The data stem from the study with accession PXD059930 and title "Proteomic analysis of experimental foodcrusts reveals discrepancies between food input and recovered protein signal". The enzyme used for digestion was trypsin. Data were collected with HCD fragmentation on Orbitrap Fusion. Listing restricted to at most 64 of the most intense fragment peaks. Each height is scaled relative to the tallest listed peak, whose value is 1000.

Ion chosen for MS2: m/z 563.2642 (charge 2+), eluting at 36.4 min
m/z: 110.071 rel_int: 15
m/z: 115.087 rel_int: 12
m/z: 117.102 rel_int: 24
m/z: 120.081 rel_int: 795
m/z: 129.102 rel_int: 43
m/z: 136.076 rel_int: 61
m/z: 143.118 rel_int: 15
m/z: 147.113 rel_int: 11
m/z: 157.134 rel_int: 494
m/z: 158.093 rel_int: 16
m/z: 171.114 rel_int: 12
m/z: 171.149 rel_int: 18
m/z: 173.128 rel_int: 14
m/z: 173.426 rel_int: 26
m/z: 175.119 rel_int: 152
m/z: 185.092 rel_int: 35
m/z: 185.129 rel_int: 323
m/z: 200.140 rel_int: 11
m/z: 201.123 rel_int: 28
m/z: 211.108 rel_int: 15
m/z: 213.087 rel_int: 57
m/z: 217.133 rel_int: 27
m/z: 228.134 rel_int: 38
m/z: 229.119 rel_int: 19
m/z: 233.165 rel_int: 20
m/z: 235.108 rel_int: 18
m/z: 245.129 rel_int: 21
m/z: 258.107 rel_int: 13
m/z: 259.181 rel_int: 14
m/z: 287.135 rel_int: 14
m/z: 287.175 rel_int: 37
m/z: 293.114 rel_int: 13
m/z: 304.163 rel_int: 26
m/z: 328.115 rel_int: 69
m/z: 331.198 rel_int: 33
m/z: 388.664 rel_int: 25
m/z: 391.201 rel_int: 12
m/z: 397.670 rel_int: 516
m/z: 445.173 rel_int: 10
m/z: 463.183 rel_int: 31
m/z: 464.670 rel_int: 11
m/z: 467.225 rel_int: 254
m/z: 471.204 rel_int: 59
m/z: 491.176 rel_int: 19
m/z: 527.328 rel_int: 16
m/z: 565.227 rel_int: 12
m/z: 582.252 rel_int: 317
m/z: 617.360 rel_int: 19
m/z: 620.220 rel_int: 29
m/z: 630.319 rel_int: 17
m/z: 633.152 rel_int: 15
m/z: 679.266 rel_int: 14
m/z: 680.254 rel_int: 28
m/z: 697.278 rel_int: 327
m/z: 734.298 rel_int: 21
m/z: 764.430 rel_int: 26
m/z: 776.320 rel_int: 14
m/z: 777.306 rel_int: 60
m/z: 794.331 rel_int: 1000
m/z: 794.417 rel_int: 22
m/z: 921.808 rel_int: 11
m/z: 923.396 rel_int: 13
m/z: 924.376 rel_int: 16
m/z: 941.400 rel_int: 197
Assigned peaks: 175.12: y1, 304.16: y2, 467.23: y3, 582.25: y4, 697.28: y5, 794.33: y6, 397.67: y6^2+, 941.40: y7, 471.20: y7^2+, 185.13: b2, 158.09: y1-NH3, 287.14: y2-NH3, 565.23: y4-NH3, 679.27: y5-H2O, 680.25: y5-NH3, 776.32: y6-H2O, 777.31: y6-NH3, 388.66: y6-H2O^2+, 923.40: y7-H2O, 924.38: y7-NH3, 157.13: a2, 185.09: int(PD-CO), 213.09: int(PD), 217.13: int(FP-CO), 245.13: int(FP), 293.11: int(YE), 328.12: int(PDD), 491.18: int(PDDY), 620.22: int(PDDYE), 120.08: F immonium, 136.08: Y immonium
First choice: ALFPDDYER
Match probability: 0.99
Competing matches: -
Share of listed intensity explained: 89%
Bond coverage: 7 of 8
From protein: Haloacid dehalogenase-like hydrolase domain-containing protein Sgpp (BVRB_5g126610, A0A0J8E325)
Protein's organism: Beta vulgaris
Precursor neutral mass: 1124.514 Da
Order taken from the database: A1-L2